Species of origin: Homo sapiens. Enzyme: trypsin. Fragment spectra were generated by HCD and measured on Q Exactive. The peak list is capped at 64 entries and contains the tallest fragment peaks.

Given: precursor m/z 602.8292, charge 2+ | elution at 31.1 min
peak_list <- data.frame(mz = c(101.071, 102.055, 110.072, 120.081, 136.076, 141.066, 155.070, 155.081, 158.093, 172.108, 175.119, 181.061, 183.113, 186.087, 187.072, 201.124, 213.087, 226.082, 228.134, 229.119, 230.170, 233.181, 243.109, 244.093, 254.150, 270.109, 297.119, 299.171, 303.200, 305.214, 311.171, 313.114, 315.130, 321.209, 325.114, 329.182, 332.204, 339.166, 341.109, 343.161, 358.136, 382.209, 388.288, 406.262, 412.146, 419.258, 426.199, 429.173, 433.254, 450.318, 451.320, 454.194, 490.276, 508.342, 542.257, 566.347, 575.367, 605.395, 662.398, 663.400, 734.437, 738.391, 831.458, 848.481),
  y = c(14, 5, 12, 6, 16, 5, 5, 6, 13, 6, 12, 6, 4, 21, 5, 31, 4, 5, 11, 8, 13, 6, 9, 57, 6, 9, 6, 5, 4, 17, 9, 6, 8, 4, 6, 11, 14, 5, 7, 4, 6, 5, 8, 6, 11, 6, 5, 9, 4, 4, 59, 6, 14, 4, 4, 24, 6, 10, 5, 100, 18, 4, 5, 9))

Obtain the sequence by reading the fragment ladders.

The precursor appears at m/z 602.8292 with charge 2+; its neutral mass is 1203.644 Da.

y ions in order from the C-terminus, measured from water plus a proton (19.018):
y1 451.320: +432.302 = K(+304.21)
y2 566.347: +115.027 = D
y3 663.400: +97.053 = P
y4 734.437: +71.037 = A
y5 848.481: +114.044 = N
Beyond the last y ion, up to the whole peptide (MH+): 356.17 = a gap of unknown composition

b ions in order from the N-terminus, measured from a proton (1.007):
b(n) 244.093: +243.086 = a gap that could be D + Q, or E + N, or G + W
b(n) 542.257: +298.164 = a gap of unknown composition
The whole peptide (MH+ - H2O) lies 644.38 above the last b ion, matching a gap of unknown composition

Across the two ladders, b 244.093 to the complement of y 848.481: 113.08 = L/I

So far the sequence reads (243.086 Da)LNAPDK(+304.21), with masses in place of the unread parts. Read L as L or I.

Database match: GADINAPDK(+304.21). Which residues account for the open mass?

- GAD: calculated 243.086, observed 243.086
The peptide's calculated mass is 1203.642 Da.

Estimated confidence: near certain
Interpreted peaks:
451.320 y1
566.347 y2
663.400 y3
734.437 y4
848.481 y5
244.093 b3
542.257 b6
831.458 y5-NH3
226.082 b3-H2O
339.166 b4-H2O
454.194 b5-NH3
101.071 a2
158.093 int NA-CO
186.087 int NA
187.072 int AD
201.124 int DI-CO
213.087 int PD
228.134 int IN
229.119 int DI
299.171 int INA
343.161 int DIN
305.214 cleaved tag